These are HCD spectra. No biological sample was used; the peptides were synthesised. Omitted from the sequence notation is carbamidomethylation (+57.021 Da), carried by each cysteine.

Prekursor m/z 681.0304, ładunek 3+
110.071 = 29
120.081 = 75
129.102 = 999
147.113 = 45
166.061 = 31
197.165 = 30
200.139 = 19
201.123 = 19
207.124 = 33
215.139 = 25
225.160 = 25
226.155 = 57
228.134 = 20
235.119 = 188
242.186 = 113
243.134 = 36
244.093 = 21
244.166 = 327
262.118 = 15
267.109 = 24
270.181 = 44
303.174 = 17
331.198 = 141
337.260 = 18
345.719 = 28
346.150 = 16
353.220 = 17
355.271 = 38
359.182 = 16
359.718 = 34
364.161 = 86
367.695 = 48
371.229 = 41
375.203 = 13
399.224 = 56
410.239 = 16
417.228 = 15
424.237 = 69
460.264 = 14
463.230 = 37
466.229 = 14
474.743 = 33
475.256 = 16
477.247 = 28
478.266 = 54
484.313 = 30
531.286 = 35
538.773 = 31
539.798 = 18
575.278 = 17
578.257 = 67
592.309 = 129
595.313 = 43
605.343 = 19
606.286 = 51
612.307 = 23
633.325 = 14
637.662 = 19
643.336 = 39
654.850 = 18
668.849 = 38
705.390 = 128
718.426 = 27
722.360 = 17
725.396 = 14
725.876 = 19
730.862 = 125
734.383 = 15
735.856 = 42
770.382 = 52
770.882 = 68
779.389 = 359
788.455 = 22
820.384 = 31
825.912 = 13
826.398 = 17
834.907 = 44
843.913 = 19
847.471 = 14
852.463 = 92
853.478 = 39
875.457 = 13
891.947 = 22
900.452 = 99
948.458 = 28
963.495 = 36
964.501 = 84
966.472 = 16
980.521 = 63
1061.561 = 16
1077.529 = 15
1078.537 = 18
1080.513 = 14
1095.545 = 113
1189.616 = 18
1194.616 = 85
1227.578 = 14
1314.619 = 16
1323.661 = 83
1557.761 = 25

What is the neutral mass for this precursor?
Take the m/z, subtract 1.00728, multiply what remains by 3, and you get 2040.069 Da.

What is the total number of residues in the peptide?
Residue count: 17.

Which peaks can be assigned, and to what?
110.071 is immonium H | 120.081 is immonium F | 129.102 is y1-H2O | 147.113 is y1 | 200.139 is internal-LN-CO | 207.124 is internal-PH-CO | 215.139 is internal-LE-CO | 225.160 is b2-NH3 | 226.155 is y2-H2O | 228.134 is internal-LN | 235.119 is internal-PH | 242.186 is b2 | 243.134 is internal-LE | 244.093 is internal-DQ | 244.166 is y2 | 262.118 is internal-NF | 267.109 is internal-HE | 331.198 is y3 | 337.260 is b3-H2O | 346.150 is internal-EPH-H2O | 353.220 is internal-KLE-H2O | 355.271 is b3 | 359.718 is b6++ | 364.161 is internal-EPH | 371.229 is internal-KLE | 375.203 is internal-FLN | 424.237 is b7++ | 463.230 is internal-PHEV | 477.247 is internal-LEPH | 478.266 is y4 | 484.313 is b4 | 531.286 is b9++ | 575.278 is y5-NH3 | 578.257 is internal-PHEVD | 592.309 is y5 | 595.313 is b10++ | 643.336 is y16+++ | 668.849 is b11++ | 705.390 is y6 | 718.426 is b6 | 725.396 is b12++ | 730.862 is y12++ | 770.382 is y13-H2O++ | 770.882 is y13-NH3++ | 779.389 is y13++ | 834.907 is y14-H2O++ | 843.913 is y14++ | 847.471 is b7 | 852.463 is y7 | 891.947 is y15-NH3++ | 900.452 is y15++ | 963.495 is y8-NH3 | 964.501 is y16++ | 980.521 is y8 | 1061.561 is b9 | 1077.529 is y9-H2O | 1078.537 is y9-H2O iso1 | 1095.545 is y9 | 1189.616 is b10 | 1194.616 is y10 | 1323.661 is y11 | 1557.761 is y13

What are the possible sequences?
IKLEPHEVDQFLNFSPK (0.99)